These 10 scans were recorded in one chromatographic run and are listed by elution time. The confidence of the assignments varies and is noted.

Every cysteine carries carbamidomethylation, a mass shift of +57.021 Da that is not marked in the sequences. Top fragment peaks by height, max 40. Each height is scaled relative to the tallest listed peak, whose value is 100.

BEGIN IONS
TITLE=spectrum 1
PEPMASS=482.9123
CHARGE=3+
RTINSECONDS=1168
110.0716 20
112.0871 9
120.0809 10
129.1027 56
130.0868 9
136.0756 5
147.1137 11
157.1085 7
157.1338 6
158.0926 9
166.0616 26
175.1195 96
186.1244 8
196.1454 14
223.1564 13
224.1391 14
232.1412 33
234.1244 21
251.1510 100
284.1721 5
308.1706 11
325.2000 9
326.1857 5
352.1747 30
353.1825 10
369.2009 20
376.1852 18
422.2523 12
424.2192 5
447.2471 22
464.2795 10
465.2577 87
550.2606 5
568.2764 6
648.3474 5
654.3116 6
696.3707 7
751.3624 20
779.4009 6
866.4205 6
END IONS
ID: QLE(-h2o)ASGKPESFSGK (confidence 20%) / QLEAS(-h2o)GKPESFSGK (confidence 20%)
Too few site-determining ions to place the modification firmly.
Labelled peaks for the first candidate: {"y1-H2O+": 129.1027, "y7+": 751.3624, "y7++": 376.1852, "b2-H2O+": 224.1391, "y1+": 147.1137, "imm F": 120.0809, "b3+": 353.1825, "y1-NH3+": 130.0868, "y2-H2O+": 186.1244, "b7+": 696.3707, "y6+": 654.3116, "b6+": 568.2764, "b6-H2O+": 550.2606, "b4+": 424.2192}

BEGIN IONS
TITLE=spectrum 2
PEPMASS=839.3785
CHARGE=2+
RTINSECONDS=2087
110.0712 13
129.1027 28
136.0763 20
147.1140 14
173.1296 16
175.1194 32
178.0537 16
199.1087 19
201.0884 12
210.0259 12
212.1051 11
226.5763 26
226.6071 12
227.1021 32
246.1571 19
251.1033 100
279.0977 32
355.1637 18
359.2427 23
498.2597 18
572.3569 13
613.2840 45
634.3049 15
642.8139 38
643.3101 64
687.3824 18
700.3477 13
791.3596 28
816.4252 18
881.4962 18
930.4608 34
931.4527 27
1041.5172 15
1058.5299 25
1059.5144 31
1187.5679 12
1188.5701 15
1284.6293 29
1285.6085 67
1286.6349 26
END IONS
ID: DYNPEQN(deam)EDNVLAR (confidence 40%) / DYNPEQNEDNVLAR picked at isotope +1 (confidence 35%) / DYNPEQ(deam)NEDNVLAR (confidence 10%) / DYN(deam)PEQNEDNVLAR (confidence 10%)
Labelled peaks for the first candidate: {"a2+": 251.1033, "y11+": 1285.6085, "y11++": 643.3101, "b2+": 279.0977, "y1+": 175.1194, "internal-PE": 227.1021, "y9+": 1059.5144, "y8+": 931.4527, "y3+": 359.2427, "imm Y": 136.0763, "internal-PE-CO": 199.1087, "y2+": 246.1571, "internal-PEQ": 355.1637, "y7+": 816.4252, "y6+": 687.3824, "y11-H2O++": 634.3049, "y5+": 572.3569, "internal-NP": 212.1051}

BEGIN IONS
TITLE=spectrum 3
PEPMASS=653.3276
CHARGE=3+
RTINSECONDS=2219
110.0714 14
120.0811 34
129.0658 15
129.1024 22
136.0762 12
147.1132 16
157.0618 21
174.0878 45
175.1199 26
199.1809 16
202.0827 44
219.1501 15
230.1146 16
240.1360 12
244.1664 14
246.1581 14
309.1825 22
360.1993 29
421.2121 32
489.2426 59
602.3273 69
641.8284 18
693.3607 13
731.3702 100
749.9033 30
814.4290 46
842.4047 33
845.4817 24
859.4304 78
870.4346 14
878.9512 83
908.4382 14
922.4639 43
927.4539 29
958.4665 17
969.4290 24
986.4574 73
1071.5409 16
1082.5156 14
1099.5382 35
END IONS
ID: NSEELREGAIQQ(deam)LENAR (confidence 99%)
Molecular formula: C79H132N26O32; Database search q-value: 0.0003; Protein match: ATP synthase subunit b, chloroplastic (atpF, P56759); Residues: 66-82; Organism: Arabidopsis thaliana
Labelled peaks: {"y6+": 731.3702, "y15++": 878.9512, "y7+": 859.4304, "b9+": 986.4574, "y5+": 602.3273, "y4+": 489.2426, "y14++": 814.4290, "a2+": 174.0878, "b2+": 202.0827, "y16++": 922.4639, "b10+": 1099.5382, "y7-NH3+": 842.4047, "y7-H2O++": 421.2121, "y13++": 749.9033, "y3+": 360.1993, "y1+": 175.1199, "b9-NH3+": 969.4290, "a9+": 958.4665, "a10+": 1071.5409, "internal-GA": 129.0658, "b10-NH3+": 1082.5156, "y15-NH3++": 870.4346, "y2+": 246.1581, "y12++": 693.3607}

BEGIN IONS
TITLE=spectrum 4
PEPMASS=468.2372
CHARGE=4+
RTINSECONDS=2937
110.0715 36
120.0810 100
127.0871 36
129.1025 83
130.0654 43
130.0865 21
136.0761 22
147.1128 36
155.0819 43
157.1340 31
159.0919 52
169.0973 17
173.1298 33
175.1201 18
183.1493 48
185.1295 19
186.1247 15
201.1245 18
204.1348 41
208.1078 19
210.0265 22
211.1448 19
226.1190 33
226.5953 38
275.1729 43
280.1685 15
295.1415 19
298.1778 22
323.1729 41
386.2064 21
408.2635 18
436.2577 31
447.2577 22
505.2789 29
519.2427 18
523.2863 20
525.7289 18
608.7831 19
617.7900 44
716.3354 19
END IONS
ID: GPAPLSLALAHADIDEAGK plus an aluminium ion in place of three protons (+23.958 Da), site not determined (confidence 90%)
Labelled peaks: {"y1-H2O+": 129.1025, "internal-PL-CO": 183.1493, "y12++": 617.7900, "b2+": 155.0819, "y3+": 275.1729, "y2+": 204.1348, "b4+": 323.1729, "a2+": 127.0871, "y1+": 147.1128, "imm H": 110.0715, "b3+": 226.1190, "internal-LS-CO": 173.1298, "internal-LA-CO": 157.1340, "b5+": 436.2577, "b6-H2O+": 505.2789, "internal-PLS": 298.1778, "y4-H2O+": 386.2064, "y1-NH3+": 130.0865, "b6+": 523.2863, "internal-PL": 211.1448, "internal-LA": 185.1295, "b3-H2O+": 208.1078, "y12-H2O++": 608.7831, "a5+": 408.2635, "internal-LS": 201.1245, "y10++": 525.7289, "y5+": 519.2427, "internal-PA": 169.0973, "y2-H2O+": 186.1247, "internal-PLS-H2O": 280.1685}

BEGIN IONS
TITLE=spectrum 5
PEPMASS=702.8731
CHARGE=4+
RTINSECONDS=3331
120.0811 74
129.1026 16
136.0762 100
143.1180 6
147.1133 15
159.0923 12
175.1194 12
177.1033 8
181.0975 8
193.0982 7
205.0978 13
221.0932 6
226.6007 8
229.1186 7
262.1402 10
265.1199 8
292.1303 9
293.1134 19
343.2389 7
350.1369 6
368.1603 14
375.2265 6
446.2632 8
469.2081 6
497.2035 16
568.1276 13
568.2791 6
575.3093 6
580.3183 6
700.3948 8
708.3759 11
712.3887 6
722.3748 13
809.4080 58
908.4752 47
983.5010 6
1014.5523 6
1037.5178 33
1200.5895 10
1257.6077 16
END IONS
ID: unassigned

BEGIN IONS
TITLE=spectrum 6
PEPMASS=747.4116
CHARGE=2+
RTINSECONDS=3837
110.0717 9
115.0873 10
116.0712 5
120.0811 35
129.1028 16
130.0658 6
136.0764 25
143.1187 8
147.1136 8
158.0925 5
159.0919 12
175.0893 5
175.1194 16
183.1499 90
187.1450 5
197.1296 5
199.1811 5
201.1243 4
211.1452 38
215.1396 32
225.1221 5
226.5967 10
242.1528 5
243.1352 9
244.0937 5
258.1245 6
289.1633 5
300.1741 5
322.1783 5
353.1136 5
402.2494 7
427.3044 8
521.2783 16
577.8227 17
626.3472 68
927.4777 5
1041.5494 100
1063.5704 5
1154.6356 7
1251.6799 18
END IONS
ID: EIPLPH(ox)EFILNR (confidence 40%) / EIPLP(ox)HEFILNR (confidence 30%)
Too few site-determining ions to place the modification firmly.
Labelled peaks for the first candidate: {"y8+": 1041.5494, "internal-IP-CO": 183.1499, "y10++": 626.3472, "internal-IP": 211.1452, "imm F": 120.0811, "a2+": 215.1396, "y10+": 1251.6799, "y9++": 577.8227, "y8++": 521.2783, "y1+": 175.1194, "b2+": 243.1352, "imm H": 110.0717, "y9+": 1154.6356, "y3+": 402.2494, "b3-H2O+": 322.1783, "y7-NH3+": 927.4777, "b2-H2O+": 225.1221, "y1-NH3+": 158.0925, "y2+": 289.1633}

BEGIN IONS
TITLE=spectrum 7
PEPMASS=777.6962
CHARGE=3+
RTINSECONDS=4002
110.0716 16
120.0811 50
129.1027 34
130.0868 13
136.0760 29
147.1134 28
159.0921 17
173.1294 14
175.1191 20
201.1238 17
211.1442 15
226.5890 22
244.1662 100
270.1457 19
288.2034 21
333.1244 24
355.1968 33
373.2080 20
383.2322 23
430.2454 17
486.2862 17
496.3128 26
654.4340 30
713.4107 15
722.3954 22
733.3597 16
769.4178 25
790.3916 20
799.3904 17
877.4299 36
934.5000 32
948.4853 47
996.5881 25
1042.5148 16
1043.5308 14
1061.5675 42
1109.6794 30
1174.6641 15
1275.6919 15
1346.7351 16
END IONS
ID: unassigned

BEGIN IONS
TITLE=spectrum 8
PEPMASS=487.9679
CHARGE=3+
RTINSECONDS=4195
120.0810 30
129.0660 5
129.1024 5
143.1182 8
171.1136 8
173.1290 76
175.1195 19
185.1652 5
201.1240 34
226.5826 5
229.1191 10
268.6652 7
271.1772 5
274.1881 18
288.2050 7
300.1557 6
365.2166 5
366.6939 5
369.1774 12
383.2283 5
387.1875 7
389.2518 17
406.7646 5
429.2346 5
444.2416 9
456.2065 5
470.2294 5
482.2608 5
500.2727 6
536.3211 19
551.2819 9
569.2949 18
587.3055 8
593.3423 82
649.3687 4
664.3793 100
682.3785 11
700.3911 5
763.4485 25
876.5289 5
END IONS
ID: VPNIPGAPALSALLK picked at isotope +1 (confidence 40%)
Labelled peaks: {"y1-H2O+": 129.1024, "y8++": 406.7646, "b7+": 649.3687}

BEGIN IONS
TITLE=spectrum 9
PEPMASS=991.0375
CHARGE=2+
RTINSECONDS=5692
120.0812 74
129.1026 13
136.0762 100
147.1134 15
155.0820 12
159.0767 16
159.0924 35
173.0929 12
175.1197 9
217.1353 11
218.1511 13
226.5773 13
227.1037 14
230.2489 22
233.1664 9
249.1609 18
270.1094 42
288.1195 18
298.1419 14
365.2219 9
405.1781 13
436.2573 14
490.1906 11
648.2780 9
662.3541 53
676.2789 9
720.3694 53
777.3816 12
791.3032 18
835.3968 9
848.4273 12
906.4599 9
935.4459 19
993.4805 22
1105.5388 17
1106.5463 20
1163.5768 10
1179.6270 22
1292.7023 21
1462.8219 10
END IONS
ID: LFADAGIICIASLISPYR picked at isotope +1 (confidence 25%) / LFADAGLICIASLISPYR picked at isotope +1 (confidence 25%)
Leucine and isoleucine cannot be told apart here.
Labelled peaks for the first candidate: {"imm Y": 136.0762, "imm F": 120.0812, "y10+": 1179.6270, "y11+": 1292.7023, "internal-FADA": 405.1781, "y13+": 1462.8219, "a2+": 233.1664, "y1+": 175.1197}

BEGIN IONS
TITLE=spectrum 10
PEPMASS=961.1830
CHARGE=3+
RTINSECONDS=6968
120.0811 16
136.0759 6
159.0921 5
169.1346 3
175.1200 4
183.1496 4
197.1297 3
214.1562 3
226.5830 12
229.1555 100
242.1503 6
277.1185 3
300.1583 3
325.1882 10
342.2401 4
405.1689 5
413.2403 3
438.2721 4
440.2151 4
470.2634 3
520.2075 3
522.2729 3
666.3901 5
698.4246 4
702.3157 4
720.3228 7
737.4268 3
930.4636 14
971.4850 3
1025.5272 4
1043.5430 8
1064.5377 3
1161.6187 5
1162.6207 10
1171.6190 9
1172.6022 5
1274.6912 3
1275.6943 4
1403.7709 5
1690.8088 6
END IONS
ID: TPTADFSPILQFEQDPVQILDALLPL (confidence 90%)
Molecular formula: C134H209N29O41; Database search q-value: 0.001; Cleavage: one end was not made by the enzyme
Labelled peaks: {"y2+": 229.1555, "imm F": 120.0811, "b9+": 930.4636, "internal-PVQ": 325.1882, "b11+": 1171.6190, "b10+": 1043.5430, "b7+": 720.3228, "b15+": 1690.8088, "internal-LQ": 242.1503, "internal-PVQILD": 666.3901, "y3+": 342.2401, "internal-PVQI": 438.2721, "internal-QDPV": 440.2151, "b7-H2O+": 702.3157, "b10-H2O+": 1025.5272, "internal-QILD": 470.2634, "internal-PV-CO": 169.1346, "internal-ILDA": 413.2403, "b3+": 300.1583, "internal-LQ-CO": 214.1562, "internal-FEQD": 520.2075, "internal-PV": 197.1297, "internal-FE": 277.1185}

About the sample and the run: Biological source: Arabidopsis thaliana. Recorded for this sample: strain: Col-0; genotype: wild type; treatment: 15N metabolic labelling. The protease here was trypsin. Acquisition details: instrument Orbitrap Exploris 240, fragmentation HCD.